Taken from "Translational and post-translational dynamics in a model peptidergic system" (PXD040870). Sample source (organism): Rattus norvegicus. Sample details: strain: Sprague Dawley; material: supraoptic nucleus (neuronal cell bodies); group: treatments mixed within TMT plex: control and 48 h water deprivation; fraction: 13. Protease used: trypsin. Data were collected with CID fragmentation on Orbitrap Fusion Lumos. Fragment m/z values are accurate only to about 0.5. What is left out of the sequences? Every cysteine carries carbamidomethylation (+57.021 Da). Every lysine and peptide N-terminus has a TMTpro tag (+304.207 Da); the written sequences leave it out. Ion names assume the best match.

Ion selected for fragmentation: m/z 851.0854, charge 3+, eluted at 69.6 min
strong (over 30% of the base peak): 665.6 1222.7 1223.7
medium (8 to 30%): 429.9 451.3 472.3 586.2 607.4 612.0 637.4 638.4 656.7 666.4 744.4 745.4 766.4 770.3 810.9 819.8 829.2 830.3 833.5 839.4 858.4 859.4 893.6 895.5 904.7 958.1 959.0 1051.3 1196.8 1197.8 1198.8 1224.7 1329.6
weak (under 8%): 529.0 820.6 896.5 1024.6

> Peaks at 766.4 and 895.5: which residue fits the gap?
The spacing comes out at 129.1. That corresponds to glutamate (E), residue mass 129.0.

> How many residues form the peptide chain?
17 residues long.

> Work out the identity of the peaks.
451.3 y1
637.4 y2
766.4 y3
895.5 y4
1024.6 y5
1222.7 y7
612.0 y7++
904.7 y13++
607.4 b3
744.4 b4
858.4 b5
429.9 b5++
529.0 b7++
1329.6 b10
665.6 b10++
829.2 b13++
893.6 b14++
958.1 b15++
1051.3 b16++
638.4 y2 M+1
745.4 b4 M+1
859.4 b5 M+1
896.5 y4 M+1
1223.7 y7 M+1

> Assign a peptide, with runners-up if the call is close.
ACAHNPTGTDPTEEEWK
Confidence: secure, 99%

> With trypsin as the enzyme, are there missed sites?
Zero missed sites.

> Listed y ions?
y1, y2, y3, y4, y5, y7 and y13.